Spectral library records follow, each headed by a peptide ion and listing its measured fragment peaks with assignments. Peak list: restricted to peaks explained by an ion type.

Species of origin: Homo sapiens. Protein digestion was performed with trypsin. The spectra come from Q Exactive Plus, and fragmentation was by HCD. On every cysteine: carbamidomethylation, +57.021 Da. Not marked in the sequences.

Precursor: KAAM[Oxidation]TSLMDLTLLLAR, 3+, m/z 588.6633
104.0532[40.6] = immonium M,
127.0866[7.6] = b3-H2O^2,
158.0923[8.4] = y1-NH3,
173.1280[11.1] = SL-CO internal,
175.1188[59.3] = y1,
183.1123[8.4] = b2-NH3,
187.1438[16.8] = LT-CO internal,
197.1284[12.6] = LT-H2O internal,
199.1801[21.1] = LL-CO internal,
201.1234[28.8] = SL internal,
215.1388[16.6] = LT internal,
219.0797[6.5] = AM[Oxidation] internal,
227.1753[11.8] = LL internal,
229.1158[6.6] = DL internal,
246.1565[28.2] = y2,
247.0740[12.3] = MD internal,
271.1770[6.2] = b3,
294.6434[6.7] = b6-H2O^2,
328.2225[6.8] = LTL internal,
342.2099[8.5] = y3-NH3,
354.2128[9.7] = b4-CH4SO,
359.2396[53.2] = y3,
360.1911[15.7] = b7^2,
472.3238[100.0] = y4,
585.4075[76.0] = y5,
590.2879[7.3] = b11^2,
606.2937[9.3] = b6,
686.4558[83.5] = y6,
701.3643[8.3] = b7-H2O,
719.3769[37.2] = b7,
786.4171[6.4] = b15-H2O^2,
799.5344[16.0] = y7,
850.4125[15.2] = b8,
901.4386[10.8] = b9-CH4SO,
914.5761[24.6] = y8,
965.4428[45.6] = b9,
1078.5193[9.0] = b10,
1161.5631[7.7] = b11-H2O,
1162.5479[7.2] = b11-NH3
Confidence: confident

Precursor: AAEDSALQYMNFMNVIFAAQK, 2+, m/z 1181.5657
101.0710[13.6] = immonium Q,
115.0876[14.7] = a2,
120.0808[97.7] = immonium F,
129.1022[27.9] = y1-H2O,
130.0862[18.1] = y1-NH3,
143.0815[33.1] = b2,
147.1129[16.1] = y1,
219.1142[15.7] = FA internal,
242.1504[23.0] = LQ internal,
257.1603[15.2] = y2-H2O,
258.1441[18.9] = y2-NH3,
272.1592[13.0] = SAL internal,
275.1691[17.1] = y2,
346.2078[29.4] = y3,
387.1490[23.8] = b4,
417.2452[65.1] = y4,
474.1844[20.5] = b5,
527.2124[23.2] = b6-H2O,
545.2211[41.7] = b6,
564.3106[100.0] = y5,
658.3117[17.8] = b7,
677.3978[73.8] = y6,
890.5144[30.7] = y8,
1021.5475[23.4] = y9,
1168.6243[22.9] = y10,
1282.6835[23.8] = y11,
1413.6882[30.2] = y12,
1576.7517[48.5] = y13
Confidence: confident

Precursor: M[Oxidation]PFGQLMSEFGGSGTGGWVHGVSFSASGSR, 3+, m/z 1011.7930
101.0714[19.6] = immonium Q,
110.0714[32.1] = immonium H,
120.0808[42.4] = immonium F,
159.0915[18.7] = immonium W,
175.1191[24.7] = y1,
181.0969[27.6] = b2-CH4SO,
217.1000[10.7] = a2,
242.1510[12.1] = QL internal,
245.0949[19.5] = b2,
245.1284[11.1] = y2-NH3,
294.1529[7.5] = VHG internal,
299.1717[11.6] = GQL internal,
319.1729[13.0] = y3,
328.1660[21.0] = b3-CH4SO,
332.1631[11.3] = LMS internal,
333.1555[14.8] = FGQ internal,
392.1644[19.6] = b3,
406.2050[9.7] = y4,
430.2085[19.4] = PFGQ internal,
477.2406[7.6] = y5,
513.2421[13.4] = b5-CH4SO,
546.2660[50.1] = y11^2,
564.2709[19.7] = y6,
626.3255[14.4] = b6-CH4SO,
690.3276[9.0] = b6,
711.3376[21.2] = y7,
745.8566[11.8] = y15^2,
798.3704[57.1] = y8,
844.4027[11.3] = b8-CH4SO,
868.3989[14.7] = y18^2,
888.4000[9.9] = y19-NH3^2,
896.9254[17.3] = y19^2,
897.4368[26.9] = y9,
925.4309[32.9] = y20^2,
954.4616[100.0] = y10,
990.4522[22.9] = y21-NH3^2,
998.9572[29.4] = y21^2,
1054.9791[9.2] = y22-NH3^2,
1091.5225[86.2] = y11,
1106.9944[26.4] = y23^2,
1172.5114[26.3] = y24^2,
1190.5934[35.6] = y12,
1229.0646[9.8] = y25^2,
1321.5917[23.6] = y27^2,
1376.6443[11.2] = y13,
1490.6879[18.5] = y15,
1591.7581[10.1] = y16
Confidence: confident

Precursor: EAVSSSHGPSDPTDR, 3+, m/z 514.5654
102.0551[16.2] = a1,
110.0714[38.5] = immonium H,
158.0922[4.2] = y1-NH3,
173.0919[28.1] = a2,
175.1188[50.2] = y1,
183.0762[16.4] = b2-H2O,
201.0863[18.3] = b2,
240.1337[13.8] = AVS-H2O internal,
244.6263[9.0] = y4^2,
258.1441[5.8] = AVS internal,
282.1443[10.1] = b3-H2O,
391.1935[5.8] = y3,
399.1609[8.3] = SSSH internal,
470.2357[9.5] = y4-H2O,
488.2458[100.0] = y4,
491.2222[22.3] = y9^2,
534.7355[4.2] = y10^2,
578.2542[6.6] = y11^2,
612.7657[5.7] = y12-H2O^2,
621.7692[29.5] = y12^2,
671.3060[8.3] = y13^2,
787.3574[22.5] = y7
Confidence: confident